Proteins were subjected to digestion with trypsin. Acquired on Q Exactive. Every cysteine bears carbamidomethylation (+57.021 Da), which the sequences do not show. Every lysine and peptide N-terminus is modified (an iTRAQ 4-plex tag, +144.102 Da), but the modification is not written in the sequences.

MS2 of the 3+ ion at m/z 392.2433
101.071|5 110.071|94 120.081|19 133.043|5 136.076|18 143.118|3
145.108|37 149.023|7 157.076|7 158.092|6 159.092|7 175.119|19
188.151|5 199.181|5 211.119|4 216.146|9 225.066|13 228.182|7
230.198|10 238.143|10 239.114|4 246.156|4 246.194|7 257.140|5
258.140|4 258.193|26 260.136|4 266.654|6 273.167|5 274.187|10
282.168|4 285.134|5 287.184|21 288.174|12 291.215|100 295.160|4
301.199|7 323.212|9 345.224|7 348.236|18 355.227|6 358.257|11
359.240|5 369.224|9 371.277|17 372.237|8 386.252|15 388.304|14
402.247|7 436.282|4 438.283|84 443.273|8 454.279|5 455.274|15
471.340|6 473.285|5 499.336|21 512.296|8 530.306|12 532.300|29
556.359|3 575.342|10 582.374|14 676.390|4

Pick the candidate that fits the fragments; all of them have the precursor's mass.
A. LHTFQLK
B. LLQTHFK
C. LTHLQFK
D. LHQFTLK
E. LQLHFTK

The answer is B, LLQTHFK. A count of matched b and y ions gives 2 for A, 9 for B, 5 for C, 2 for D and 5 for E.

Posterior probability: 99%
Matched peaks: 101.071 Q immonium, 110.071 H immonium, 120.081 F immonium, 145.108 intact tag, 211.119 int. TH-CO, 230.198 a1, 239.114 int. TH, 257.140 int. HF-CO, 258.193 b1, 274.187 y1-NH3, 285.134 int. HF, 288.174 y3++, 291.215 y1, 369.224 b5++, 371.277 b2, 438.283 y2, 471.340 a3, 499.336 b3, 575.342 y3, 582.374 b4-H2O, 676.390 y4